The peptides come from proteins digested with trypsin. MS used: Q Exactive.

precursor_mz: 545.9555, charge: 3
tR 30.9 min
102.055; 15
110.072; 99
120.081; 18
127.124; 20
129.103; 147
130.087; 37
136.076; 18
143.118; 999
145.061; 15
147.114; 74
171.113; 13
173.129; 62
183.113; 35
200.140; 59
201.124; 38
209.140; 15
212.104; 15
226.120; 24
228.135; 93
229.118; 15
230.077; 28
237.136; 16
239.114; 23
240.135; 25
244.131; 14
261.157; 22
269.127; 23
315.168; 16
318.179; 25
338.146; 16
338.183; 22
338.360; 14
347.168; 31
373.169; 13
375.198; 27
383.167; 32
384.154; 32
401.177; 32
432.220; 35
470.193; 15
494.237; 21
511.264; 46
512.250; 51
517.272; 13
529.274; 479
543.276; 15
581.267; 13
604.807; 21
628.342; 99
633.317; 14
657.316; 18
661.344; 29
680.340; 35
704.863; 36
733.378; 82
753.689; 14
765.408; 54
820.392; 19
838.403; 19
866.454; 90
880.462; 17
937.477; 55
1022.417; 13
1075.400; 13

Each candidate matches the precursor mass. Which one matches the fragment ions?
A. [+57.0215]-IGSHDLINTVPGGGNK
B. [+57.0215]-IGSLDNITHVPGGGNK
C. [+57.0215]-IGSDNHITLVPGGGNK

Answer: B
b and y ions matched to peaks: 14 for A, 18 for B and 13 for C.

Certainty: 0.90
Fragment ions: 143.118 [a1], 529.274 [y6], 129.103 [y1-H2O], 628.342 [y7], 110.072 [imm H], 228.135 [b2], 866.454 [y9], 733.378 [y15(2+)], 147.114 [y1], 173.129 [internal-SL-CO], 200.140 [a2], 765.408 [y8], 512.250 [y6-NH3], 201.124 [internal-SL], 130.087 [y1-NH3], 704.863 [y14(2+)], 432.220 [y5], 183.113 [internal-SL-H2O], 383.167 [internal-PGGGN], 661.344 [y13(2+)], 230.077 [internal-DN], 375.198 [y4], 318.179 [y3], 269.127 [internal-PGGG], 239.114 [internal-TH], 261.157 [y2], 338.183 [internal-THV], 604.807 [y12(2+)], 657.316 [b6], 237.136 [internal-HV], 315.168 [b3], 229.118 [internal-LD], 212.104 [internal-PGG], 209.140 [internal-HV-CO], 543.276 [b5], 145.061 [internal-GS], 244.131 [y2-NH3], 171.113 [b1]